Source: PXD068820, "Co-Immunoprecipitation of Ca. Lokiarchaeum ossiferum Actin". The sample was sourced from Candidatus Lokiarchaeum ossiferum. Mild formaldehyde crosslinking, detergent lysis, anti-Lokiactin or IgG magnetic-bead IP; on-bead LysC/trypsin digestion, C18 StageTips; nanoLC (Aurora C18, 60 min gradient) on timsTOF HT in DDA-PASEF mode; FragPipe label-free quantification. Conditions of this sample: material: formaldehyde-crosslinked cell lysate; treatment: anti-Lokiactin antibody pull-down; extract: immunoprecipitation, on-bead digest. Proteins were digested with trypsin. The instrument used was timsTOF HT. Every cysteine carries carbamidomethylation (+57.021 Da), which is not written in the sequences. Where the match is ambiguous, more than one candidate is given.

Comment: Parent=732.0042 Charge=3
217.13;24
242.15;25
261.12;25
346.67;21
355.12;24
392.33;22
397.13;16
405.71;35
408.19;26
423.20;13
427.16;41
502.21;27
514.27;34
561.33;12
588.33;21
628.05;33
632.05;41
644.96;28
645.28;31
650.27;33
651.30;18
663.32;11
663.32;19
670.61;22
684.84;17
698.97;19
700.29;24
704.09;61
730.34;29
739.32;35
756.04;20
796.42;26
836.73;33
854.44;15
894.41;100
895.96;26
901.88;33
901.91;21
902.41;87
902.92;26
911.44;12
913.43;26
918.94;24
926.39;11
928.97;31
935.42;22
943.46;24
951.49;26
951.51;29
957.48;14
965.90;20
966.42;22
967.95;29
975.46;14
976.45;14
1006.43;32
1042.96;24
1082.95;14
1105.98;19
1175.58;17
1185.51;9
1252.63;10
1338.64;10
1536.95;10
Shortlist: not identified
Neutral mass: 2192.991 Da